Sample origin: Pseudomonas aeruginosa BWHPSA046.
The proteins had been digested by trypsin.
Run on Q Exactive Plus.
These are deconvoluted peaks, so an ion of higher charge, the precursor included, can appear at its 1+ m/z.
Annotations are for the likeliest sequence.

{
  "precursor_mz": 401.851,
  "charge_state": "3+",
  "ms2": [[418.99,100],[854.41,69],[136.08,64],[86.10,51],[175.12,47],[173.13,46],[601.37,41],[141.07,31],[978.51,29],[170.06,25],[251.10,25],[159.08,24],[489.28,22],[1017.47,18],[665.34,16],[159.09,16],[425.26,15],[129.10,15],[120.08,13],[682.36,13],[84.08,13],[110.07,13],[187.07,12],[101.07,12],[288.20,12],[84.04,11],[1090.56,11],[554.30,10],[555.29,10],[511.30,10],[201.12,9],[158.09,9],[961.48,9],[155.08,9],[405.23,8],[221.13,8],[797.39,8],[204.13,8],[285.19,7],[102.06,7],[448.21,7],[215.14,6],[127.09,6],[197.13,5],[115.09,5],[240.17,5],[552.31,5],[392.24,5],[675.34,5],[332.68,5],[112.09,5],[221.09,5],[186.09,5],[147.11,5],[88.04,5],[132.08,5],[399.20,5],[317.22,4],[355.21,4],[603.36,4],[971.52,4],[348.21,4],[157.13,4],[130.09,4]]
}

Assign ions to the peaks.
{"854.41": "y7", "136.08": "imm Y", "86.10": "imm L/I", "175.12": "y1", "159.08": "a2", "1017.47": "y8", "665.34": "y5-17", "425.26": "y3", "682.36": "y5", "110.07": "imm H", "187.07": "b2", "101.07": "imm Q", "288.20": "y2", "84.04": "imm E-18", "554.30": "y4", "158.09": "y1-17", "797.39": "y6", "102.06": "imm E", "332.68": "y5-18(2+)", "112.09": "imm R-17", "88.04": "imm D", "399.20": "y6(2+)"}

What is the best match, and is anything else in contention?
ADYGDQEHLR [0.99]

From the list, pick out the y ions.
y1, y2, y3, y4, y5, y6, y7 and y8.